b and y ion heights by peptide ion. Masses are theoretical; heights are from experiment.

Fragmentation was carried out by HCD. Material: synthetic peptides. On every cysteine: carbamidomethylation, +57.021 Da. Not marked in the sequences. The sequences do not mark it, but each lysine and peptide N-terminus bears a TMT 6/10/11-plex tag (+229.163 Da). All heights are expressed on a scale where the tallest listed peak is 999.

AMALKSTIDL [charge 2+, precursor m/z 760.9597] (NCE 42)
132.102	20	y1
247.129	50	y2
301.207	829	b1
432.248	679	b2
487.317	230	b5 2+
503.285	999	b3
530.833	230	b6 2+
581.357	280	b7 2+
616.369	549	b4
637.899	70	b8 2+
695.412	280	b9 2+
905.551	160	y6
1018.635	70	y7
1089.672	90	y8
1220.712	20	y9

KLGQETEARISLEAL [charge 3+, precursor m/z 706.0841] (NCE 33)
132.102	500	y1
203.139	500	y2
294.218	500	b1 2+
350.760	500	b2 2+
443.300	500	b4 2+
507.821	999	b5 2+
622.866	999	b7 2+
872.520	500	y8
957.557	999	b13 2+

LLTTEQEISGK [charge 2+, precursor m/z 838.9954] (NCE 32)
343.254	999	b1
376.276	200	y1
433.297	390	y2
456.338	769	b2
520.329	689	y3
557.386	430	b3
633.413	430	y4
658.434	200	b4
762.456	280	y5
787.476	370	b5
890.514	340	y6
915.535	200	b6
1019.557	190	y7
1044.578	350	b7
1120.605	280	y8
1157.661	210	b8
1221.652	380	y9
1244.694	90	b9
1301.715	40	b10
1334.736	310	y10

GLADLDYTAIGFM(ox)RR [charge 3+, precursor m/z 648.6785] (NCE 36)
166.114	30	y2 2+
175.119	509	y1
287.192	90	b1
331.220	40	y2
341.676	20	y5 2+
398.218	10	y6 2+
400.276	130	b2
433.737	60	y7 2+
471.313	150	b3
484.261	20	y8 2+
565.792	260	y9 2+
586.340	839	b4
623.306	40	y10 2+
679.848	90	y11 2+
682.345	40	y5
699.424	200	b5
814.451	999	b6
885.458	30	b14 2+
977.514	100	b7
1078.562	40	b8
1149.599	50	b9
1262.683	20	b10

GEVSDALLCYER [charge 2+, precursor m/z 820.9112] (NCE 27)
175.119	589	y1
287.192	100	b1
304.162	40	y2
416.234	360	b2
467.225	60	y3
515.303	220	b3
602.335	70	b4
627.255	90	y4
717.362	999	b5
740.340	50	y5
788.399	220	b6
853.424	50	y6
901.483	320	b7
924.461	929	y7
1014.567	270	b8
1039.488	70	y8
1126.520	150	y9
1174.598	120	b9
1225.588	130	y10
1466.703	170	b11